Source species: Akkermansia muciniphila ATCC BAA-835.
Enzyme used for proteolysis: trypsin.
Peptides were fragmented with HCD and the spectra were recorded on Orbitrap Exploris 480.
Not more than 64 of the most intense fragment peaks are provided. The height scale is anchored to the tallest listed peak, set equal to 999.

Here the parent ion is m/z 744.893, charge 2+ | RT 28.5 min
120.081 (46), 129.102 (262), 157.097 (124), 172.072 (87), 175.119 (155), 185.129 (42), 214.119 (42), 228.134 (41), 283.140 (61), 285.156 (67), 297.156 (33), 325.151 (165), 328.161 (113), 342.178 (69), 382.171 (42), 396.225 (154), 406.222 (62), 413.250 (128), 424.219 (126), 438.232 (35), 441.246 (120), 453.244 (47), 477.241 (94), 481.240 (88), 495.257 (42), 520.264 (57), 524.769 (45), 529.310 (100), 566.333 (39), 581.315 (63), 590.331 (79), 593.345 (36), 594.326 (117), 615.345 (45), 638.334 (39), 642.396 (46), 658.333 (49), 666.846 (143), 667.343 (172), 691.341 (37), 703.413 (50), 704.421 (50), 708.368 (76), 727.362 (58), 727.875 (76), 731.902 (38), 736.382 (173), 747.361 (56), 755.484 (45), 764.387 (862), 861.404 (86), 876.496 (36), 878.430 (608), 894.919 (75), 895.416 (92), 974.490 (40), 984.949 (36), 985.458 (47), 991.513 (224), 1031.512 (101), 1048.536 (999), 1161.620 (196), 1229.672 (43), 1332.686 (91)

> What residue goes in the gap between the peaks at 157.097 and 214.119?
The interval measures 57.022 and matches glycine (G), residue mass 57.021.

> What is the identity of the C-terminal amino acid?
R, arginine.

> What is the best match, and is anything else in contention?
GVGNLGLNPFNCKR (prob. 99%)

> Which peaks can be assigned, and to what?
120.081  immonium F
129.102  a2
157.097  b2
172.072  internal-GN
175.119  y1
214.119  b3
228.134  internal-NL
285.156  internal-GNL
328.161  b4
342.178  internal-GNLG
406.222  y3
413.250  a5
424.219  b5-NH3
441.246  b5
481.240  b6-NH3
520.264  y4
524.769  y9²⁺
581.315  y10²⁺
593.345  b7-H2O
594.326  b7-NH3
638.334  y11²⁺
658.333  y12-NH3²⁺
666.846  y12²⁺
667.343  y12²⁺ 13C
708.368  b8-NH3
736.382  parent-NH3²⁺
747.361  y6-NH3
764.387  y6
861.404  y7-NH3
878.430  y7
974.490  y8-NH3
991.513  y8
1031.512  y9-NH3
1048.536  y9
1161.620  y10
1332.686  y12